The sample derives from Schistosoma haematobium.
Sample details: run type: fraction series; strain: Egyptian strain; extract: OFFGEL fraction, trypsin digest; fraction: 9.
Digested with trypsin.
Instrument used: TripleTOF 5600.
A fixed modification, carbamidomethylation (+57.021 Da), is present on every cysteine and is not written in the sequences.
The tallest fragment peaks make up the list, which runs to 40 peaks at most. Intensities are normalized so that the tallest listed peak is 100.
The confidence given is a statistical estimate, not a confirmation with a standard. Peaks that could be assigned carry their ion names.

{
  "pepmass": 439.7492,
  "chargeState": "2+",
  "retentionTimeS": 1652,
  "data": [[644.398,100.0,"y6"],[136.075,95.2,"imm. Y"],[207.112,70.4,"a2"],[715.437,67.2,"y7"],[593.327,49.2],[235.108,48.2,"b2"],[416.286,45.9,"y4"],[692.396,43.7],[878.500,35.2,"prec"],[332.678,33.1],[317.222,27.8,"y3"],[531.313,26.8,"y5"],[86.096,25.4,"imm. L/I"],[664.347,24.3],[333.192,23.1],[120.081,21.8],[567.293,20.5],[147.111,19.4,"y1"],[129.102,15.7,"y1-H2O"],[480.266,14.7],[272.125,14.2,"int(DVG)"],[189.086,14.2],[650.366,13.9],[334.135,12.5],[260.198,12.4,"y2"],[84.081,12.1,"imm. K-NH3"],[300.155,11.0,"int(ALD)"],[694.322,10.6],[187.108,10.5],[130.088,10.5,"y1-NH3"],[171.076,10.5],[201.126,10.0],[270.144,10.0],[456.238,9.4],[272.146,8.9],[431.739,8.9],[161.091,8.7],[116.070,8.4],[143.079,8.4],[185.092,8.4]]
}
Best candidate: YALDVGIK - 0.99
PTMs: none
Precursor mass error: -8.0 ppm
Intensity explained: 62%
Cleavages seen: 7 of 7
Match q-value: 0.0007
Precursor neutral mass: 877.484 Da
Order not shown by the fragments: none